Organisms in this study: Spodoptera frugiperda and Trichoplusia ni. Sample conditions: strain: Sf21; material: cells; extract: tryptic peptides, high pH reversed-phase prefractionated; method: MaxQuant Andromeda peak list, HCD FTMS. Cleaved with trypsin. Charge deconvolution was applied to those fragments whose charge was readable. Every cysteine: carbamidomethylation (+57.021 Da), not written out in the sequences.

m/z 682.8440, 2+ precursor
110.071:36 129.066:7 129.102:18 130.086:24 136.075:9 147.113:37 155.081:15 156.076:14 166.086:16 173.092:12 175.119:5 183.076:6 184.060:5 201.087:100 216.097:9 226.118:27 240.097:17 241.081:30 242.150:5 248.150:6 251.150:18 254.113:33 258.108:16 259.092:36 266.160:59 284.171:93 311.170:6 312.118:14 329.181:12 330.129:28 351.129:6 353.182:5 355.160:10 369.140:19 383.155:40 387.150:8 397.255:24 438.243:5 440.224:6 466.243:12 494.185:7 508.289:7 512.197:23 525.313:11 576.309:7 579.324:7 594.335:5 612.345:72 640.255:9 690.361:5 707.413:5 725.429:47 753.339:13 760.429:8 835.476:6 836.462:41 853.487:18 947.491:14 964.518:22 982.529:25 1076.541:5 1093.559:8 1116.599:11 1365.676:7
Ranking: {"[-17.0265]-QAAEEQLSQIHK": 0.99}
Modified residues: cyclisation to pyroglutamate on the N-terminus
Elemental formula: C58H93N17O21
Precursor mass error: +0.2 ppm
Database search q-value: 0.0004
Assignments: 110.07 = Imm-H; 129.10 = y1-H2O; 130.09 = y1-NH3; 147.11 = y1; 155.08 = a2; 173.09 = int AE-CO; 183.08 = b2; 201.09 = int AE; 216.10 = int SQ; 226.12 = a3; 240.10 = int EQ-H2O; 241.08 = int EE-H2O; 242.15 = int QL; 251.15 = int IH; 254.11 = b3; 258.11 = int EQ; 259.09 = int EE; 266.16 = y2-H2O; 284.17 = y2; 311.17 = int QLS-H2O; 312.12 = int AEE-H2O; 329.18 = int QLS; 330.13 = int AEE; 355.16 = a4; 369.14 = int EEQ-H2O; 383.16 = b4; 387.15 = int EEQ; 397.26 = y3; 466.24 = int SQIH; 494.19 = b5-H2O; 508.29 = y4-NH3; 512.20 = b5; 525.31 = y4; 594.34 = y5-H2O; 612.35 = y5; 640.26 = b6; 707.41 = y6-H2O; 725.43 = y6; 753.34 = b7; 835.48 = y7-H2O; 836.46 = y7-NH3; 853.49 = y7; 964.52 = y8-H2O; 982.53 = y8; 1093.56 = y9-H2O